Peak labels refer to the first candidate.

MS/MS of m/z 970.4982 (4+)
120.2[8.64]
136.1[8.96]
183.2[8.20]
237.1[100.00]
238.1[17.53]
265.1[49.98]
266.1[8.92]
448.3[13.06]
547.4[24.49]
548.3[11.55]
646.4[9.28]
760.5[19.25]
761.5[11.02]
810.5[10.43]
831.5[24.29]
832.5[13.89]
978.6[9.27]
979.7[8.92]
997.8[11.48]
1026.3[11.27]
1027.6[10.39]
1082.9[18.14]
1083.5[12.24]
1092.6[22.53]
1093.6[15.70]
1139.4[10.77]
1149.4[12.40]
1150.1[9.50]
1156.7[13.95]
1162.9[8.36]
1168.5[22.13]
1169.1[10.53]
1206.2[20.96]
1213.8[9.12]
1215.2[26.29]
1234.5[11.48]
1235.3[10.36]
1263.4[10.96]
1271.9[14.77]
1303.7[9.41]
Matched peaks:
ion	m/z
y4	448.3
y5	547.4
y6	646.4
y7	760.5
y8	831.5
y9	978.6
y10	1092.6
y22^2	1234.5
b2	265.1
a2	237.1
Imm-F	120.2
Imm-Y	136.1
y5+i	548.3
y7+i	761.5
y8+i	832.5
y10+i	1093.6
What it could be:
#1 TYLGPIESEDGLHYLRPETAQGIFVNFANVVTTAR | probable, 90%
Mods: none
Theoretical neutral mass: 3877.9639 Da
Backbone bonds with an ion: 9 of 34
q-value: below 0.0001
Source protein: Glycine--tRNA ligase (glyS, A0R0R9)
Species: Mycolicibacterium smegmatis
Observed mass: 3877.964 Da

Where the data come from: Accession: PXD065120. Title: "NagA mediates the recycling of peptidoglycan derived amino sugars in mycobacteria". The sample analysed here came from Mycolicibacterium smegmatis. Peptides were generated by digestion with trypsin. Acquisition was done on Orbitrap Fusion. Expect fragment mass errors of up to 0.5 m/z.